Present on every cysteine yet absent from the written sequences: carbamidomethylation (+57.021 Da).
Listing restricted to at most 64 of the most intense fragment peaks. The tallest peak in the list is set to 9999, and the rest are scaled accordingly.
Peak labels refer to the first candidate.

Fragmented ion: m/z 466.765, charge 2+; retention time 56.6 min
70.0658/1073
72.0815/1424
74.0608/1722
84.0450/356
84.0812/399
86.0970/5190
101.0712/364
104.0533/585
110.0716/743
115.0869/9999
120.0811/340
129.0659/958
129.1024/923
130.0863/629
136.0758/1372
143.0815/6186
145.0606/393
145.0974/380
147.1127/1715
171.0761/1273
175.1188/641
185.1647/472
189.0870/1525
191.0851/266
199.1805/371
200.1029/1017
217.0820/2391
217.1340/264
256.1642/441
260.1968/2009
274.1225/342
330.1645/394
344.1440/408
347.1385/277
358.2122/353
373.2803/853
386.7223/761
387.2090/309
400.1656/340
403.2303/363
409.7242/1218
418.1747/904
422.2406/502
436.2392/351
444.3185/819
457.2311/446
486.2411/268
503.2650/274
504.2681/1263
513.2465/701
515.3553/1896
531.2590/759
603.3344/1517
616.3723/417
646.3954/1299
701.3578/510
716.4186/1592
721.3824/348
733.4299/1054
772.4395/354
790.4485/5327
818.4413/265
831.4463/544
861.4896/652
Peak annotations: 147.1127 [y1], 260.1968 [y2], 373.2803 [y3], 444.3185 [y4], 515.3553 [y5], 646.3954 [y6], 733.4299 [y7], 790.4485 [y8], 861.4896 [y9], 143.0815 [b2], 200.1029 [b3], 418.1747 [b5], 129.1024 [y1-18], 130.0863 [y1-17], 358.2122 [y7-18^2], 772.4395 [y8-18], 386.7223 [y8-18^2], 422.2406 [y9-18^2], 400.1656 [b5-18], 115.0869 [a2], 101.0712 [AG-28 internal], 129.0659 [AG internal], 145.0606 [GS internal], 256.1642 [AAL internal], 274.1225 [MAA internal], 347.1385 [AGSM internal], 387.2090 [MAAL internal], 84.0812 [Imm-K-17], 86.0970 [Imm-L/I], 104.0533 [Imm-M]
Best match: AAGSMAALLK
Estimated confidence: 99%
Modifications: none
Molecular formula: C40H73N11O12S
Monoisotopic mass: 931.5161 Da
Order not shown by the fragments: none

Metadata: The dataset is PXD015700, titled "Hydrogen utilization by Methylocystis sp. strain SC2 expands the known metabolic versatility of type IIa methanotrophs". Organism(s): Methylocystis hydrogenophila. Recorded for this sample: strain: SC2; material: cells. Digestion was done with trypsin. MS used: Q Exactive.